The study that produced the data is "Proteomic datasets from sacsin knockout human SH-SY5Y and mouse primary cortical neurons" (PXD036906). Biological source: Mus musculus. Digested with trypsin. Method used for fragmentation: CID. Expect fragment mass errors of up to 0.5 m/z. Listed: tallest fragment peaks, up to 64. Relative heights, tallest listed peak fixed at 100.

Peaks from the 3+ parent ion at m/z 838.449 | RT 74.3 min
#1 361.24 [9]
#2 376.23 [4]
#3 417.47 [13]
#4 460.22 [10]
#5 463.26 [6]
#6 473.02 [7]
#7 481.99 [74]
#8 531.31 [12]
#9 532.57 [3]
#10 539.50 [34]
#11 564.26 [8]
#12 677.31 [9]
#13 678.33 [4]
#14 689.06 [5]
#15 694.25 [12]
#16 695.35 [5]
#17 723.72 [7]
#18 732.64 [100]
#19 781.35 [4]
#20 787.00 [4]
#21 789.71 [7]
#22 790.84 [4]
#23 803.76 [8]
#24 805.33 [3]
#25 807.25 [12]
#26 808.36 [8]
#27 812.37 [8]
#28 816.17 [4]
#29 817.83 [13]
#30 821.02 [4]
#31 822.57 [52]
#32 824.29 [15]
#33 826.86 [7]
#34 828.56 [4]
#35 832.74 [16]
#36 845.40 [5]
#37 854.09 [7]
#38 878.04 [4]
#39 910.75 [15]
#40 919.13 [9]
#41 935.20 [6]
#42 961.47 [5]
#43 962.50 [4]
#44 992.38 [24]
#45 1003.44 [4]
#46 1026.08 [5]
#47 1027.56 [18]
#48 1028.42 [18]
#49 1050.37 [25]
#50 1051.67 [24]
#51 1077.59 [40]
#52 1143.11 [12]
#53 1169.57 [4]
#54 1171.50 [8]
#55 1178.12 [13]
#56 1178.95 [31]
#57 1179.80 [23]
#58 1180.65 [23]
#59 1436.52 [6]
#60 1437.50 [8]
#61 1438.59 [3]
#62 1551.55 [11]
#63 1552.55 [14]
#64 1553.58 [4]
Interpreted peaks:
| m/z | ion |
|---|---|
| 376.23 | y1 |
| 463.26 | y2 |
| 564.26 | y3 |
| 677.31 | y4 |
| 417.47 | y5²⁺ |
| 481.99 | y6²⁺ |
| 1077.59 | y7 |
| 539.50 | y7²⁺ |
| 689.06 | y10²⁺ |
| 732.64 | y11²⁺ |
| 789.71 | y12²⁺ |
| 854.09 | y13²⁺ |
| 910.75 | y14²⁺ |
| 992.38 | y15²⁺ |
| 1027.56 | y16²⁺ |
| 361.24 | b1 |
| 460.22 | b2 |
| 531.31 | b3 |
| 694.25 | b4 |
| 807.25 | b5 |
| 935.20 | b6 |
| 1050.37 | b7 |
| 1436.52 | b11 |
| 1551.55 | b12 |
| 919.13 | b14²⁺ |
| 1026.08 | b16²⁺ |
| 678.33 | y4 isotope |
| 695.35 | b4 isotope |
Likeliest peptide: (tmt)-MVAYLQDSALDDERLTSK(tmt) 99%
Mods: a TMT 6/10/11-plex tag on the N-terminus and a TMT 6/10/11-plex tag on K18
Theoretical neutral mass: 2512.3249 Da
Intensity explained: 56%
Cleavages seen: 15 of 17
Source protein: GRB10-interacting GYF protein 2 (Gigyf2, Q6Y7W8)
Protein positions: 499-516
Species: Mus musculus
Precursor neutral mass: 2512.325 Da